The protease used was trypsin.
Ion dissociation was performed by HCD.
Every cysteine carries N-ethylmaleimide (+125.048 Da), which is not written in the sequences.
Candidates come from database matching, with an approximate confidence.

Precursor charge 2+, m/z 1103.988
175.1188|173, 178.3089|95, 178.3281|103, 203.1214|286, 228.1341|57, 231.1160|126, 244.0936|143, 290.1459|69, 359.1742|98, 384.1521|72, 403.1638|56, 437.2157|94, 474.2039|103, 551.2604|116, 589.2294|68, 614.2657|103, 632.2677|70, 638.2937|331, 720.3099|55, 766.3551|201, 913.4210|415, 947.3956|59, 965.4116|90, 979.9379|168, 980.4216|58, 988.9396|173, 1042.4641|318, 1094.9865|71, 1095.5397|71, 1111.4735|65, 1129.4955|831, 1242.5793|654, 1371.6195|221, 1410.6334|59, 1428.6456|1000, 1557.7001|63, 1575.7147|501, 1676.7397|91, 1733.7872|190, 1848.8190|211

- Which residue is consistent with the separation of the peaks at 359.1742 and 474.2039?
  The spacing comes out at 115.0297. That corresponds to aspartate (D), residue mass 115.0269.

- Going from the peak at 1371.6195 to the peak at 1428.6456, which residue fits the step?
  A residue mass of 57.0215, that of glycine (G), matches the observed gap of 57.0261.

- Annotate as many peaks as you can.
  1428.6456 = y12, 1129.4955 = y9, 1242.5793 = y10, 1575.7147 = y13, 913.4210 = y7, 638.2937 = y5, 1042.4641 = y8, 203.1214 = a2, 1371.6195 = y11, 1848.8190 = y16, 766.3551 = y6, 1733.7872 = y15, 988.9396 = y17++, 175.1188 = y1, 979.9379 = y17-H2O++, 244.0936 = internal QD, 231.1160 = b2, 551.2604 = y4, 474.2039 = b4, 614.2657 = b6-H2O, 359.1742 = b3, 437.2157 = y3, 965.4116 = b9, 1094.9865 = precursor-H2O++, 632.2677 = b6, 290.1459 = y2, 1111.4735 = y9-H2O, 1557.7001 = y13-H2O, 1410.6334 = y12-H2O, 947.3956 = b9-H2O, 980.4216 = y17-NH3++, 228.1341 = internal VQ

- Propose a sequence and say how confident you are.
  1. MVQDGTFGELSEFQSNFDR [almost certain, 99%]

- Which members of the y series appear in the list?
  y1, y2, y3, y4, y5, y6, y7, y8, y9, y10, y11, y12, y13, y15, y16 and y17.